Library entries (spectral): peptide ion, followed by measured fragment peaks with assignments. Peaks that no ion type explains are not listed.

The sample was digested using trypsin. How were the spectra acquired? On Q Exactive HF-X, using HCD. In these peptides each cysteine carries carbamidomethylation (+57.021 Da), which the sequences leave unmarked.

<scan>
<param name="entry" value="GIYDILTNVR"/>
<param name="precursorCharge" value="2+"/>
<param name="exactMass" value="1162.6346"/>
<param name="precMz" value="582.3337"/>
<peaks>
<Peak moz="136.078" I="40" label="imm. Y"/>
<Peak moz="143.120" I="100" label="a2"/>
<Peak moz="171.115" I="41" label="b2"/>
<Peak moz="175.121" I="4" label="y1"/>
<Peak moz="199.183" I="1" label="internal IL-CO"/>
<Peak moz="227.179" I="1" label="internal IL"/>
<Peak moz="251.106" I="4" label="internal YD-CO"/>
<Peak moz="274.193" I="2" label="y2"/>
<Peak moz="279.101" I="13" label="internal YD"/>
<Peak moz="334.181" I="2" label="b3"/>
<Peak moz="371.210" I="1" label="y3-NH3"/>
<Peak moz="388.237" I="6" label="y3"/>
<Peak moz="392.188" I="5" label="internal IYD"/>
<Peak moz="421.215" I="1" label="a4"/>
<Peak moz="449.209" I="8" label="b4"/>
<Peak moz="489.285" I="27" label="y4"/>
<Peak moz="534.298" I="2" label="a5"/>
<Peak moz="544.285" I="1" label="b5-H2O"/>
<Peak moz="562.294" I="2" label="b5"/>
<Peak moz="573.330" I="2" label="precursor-H2O(2+)"/>
<Peak moz="584.353" I="2" label="y5-H2O"/>
<Peak moz="602.370" I="44" label="y5"/>
<Peak moz="715.455" I="22" label="y6"/>
<Peak moz="830.485" I="26" label="y7"/>
<Peak moz="975.541" I="1" label="y8-H2O"/>
</peaks>
</scan>
Reliability: 99%

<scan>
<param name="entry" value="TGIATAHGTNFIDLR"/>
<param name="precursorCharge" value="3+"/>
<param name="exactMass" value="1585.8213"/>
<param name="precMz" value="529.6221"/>
<peaks>
<Peak moz="110.073" I="23" label="imm. H"/>
<Peak moz="120.083" I="21" label="imm. F"/>
<Peak moz="131.083" I="18" label="a2"/>
<Peak moz="159.079" I="26" label="b2"/>
<Peak moz="175.122" I="17" label="y1"/>
<Peak moz="272.164" I="9" label="b3"/>
<Peak moz="288.207" I="100" label="y2"/>
<Peak moz="386.208" I="12" label="y3-NH3"/>
<Peak moz="403.236" I="10" label="y3"/>
<Peak moz="499.295" I="6" label="y4-NH3"/>
<Peak moz="536.788" I="33" label="y9(2+)"/>
<Peak moz="572.312" I="8" label="y10(2+)"/>
<Peak moz="622.836" I="13" label="y11(2+)"/>
<Peak moz="649.341" I="12" label="y12-H2O(2+)"/>
<Peak moz="658.349" I="34" label="y12(2+)"/>
<Peak moz="663.385" I="8" label="y5"/>
<Peak moz="714.890" I="10" label="y13(2+)"/>
<Peak moz="715.394" I="11" label="y13(2+) M+1"/>
<Peak moz="743.406" I="11" label="y14(2+)"/>
<Peak moz="935.509" I="37" label="y8"/>
<Peak moz="1072.565" I="11" label="y9"/>
</peaks>
</scan>
Reliability: 99%

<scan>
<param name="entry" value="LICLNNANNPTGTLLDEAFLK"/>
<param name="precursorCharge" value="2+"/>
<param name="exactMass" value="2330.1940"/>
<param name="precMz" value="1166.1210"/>
<peaks>
<Peak moz="129.104" I="13" label="y1-H2O"/>
<Peak moz="133.045" I="16" label="imm. C(cam)"/>
<Peak moz="147.115" I="13" label="y1"/>
<Peak moz="199.183" I="44" label="a2"/>
<Peak moz="227.179" I="73" label="b2"/>
<Peak moz="229.097" I="10" label="internal NN"/>
<Peak moz="246.131" I="9" label="internal IC-CO"/>
<Peak moz="260.201" I="15" label="y2"/>
<Peak moz="274.126" I="14" label="internal IC"/>
<Peak moz="387.211" I="46" label="b3"/>
<Peak moz="388.168" I="15" label="internal CLN"/>
<Peak moz="407.271" I="20" label="y3"/>
<Peak moz="478.310" I="17" label="y4"/>
<Peak moz="500.294" I="6" label="b4"/>
<Peak moz="607.354" I="20" label="y5"/>
<Peak moz="614.338" I="7" label="b5"/>
<Peak moz="711.361" I="13" label="b6-NH3"/>
<Peak moz="722.383" I="26" label="y6"/>
<Peak moz="782.397" I="13" label="b7-NH3"/>
<Peak moz="799.424" I="12" label="b7"/>
<Peak moz="896.441" I="6" label="b8-NH3"/>
<Peak moz="913.468" I="5" label="b8"/>
<Peak moz="1010.484" I="13" label="b9-NH3"/>
<Peak moz="1027.514" I="13" label="b9"/>
<Peak moz="1049.608" I="8" label="y9"/>
<Peak moz="1101.056" I="6" label="y20-NH3(2+)"/>
<Peak moz="1106.633" I="25" label="y10"/>
<Peak moz="1157.609" I="7" label="precursor-NH3(2+)"/>
<Peak moz="1207.669" I="8" label="y11"/>
<Peak moz="1286.712" I="8" label="y12-H2O"/>
<Peak moz="1304.728" I="100" label="y12"/>
<Peak moz="1418.773" I="23" label="y13"/>
<Peak moz="1532.817" I="22" label="y14"/>
<Peak moz="1603.857" I="13" label="y15"/>
<Peak moz="1717.894" I="9" label="y16"/>
<Peak moz="1831.948" I="8" label="y17"/>
</peaks>
</scan>
Reliability: 99%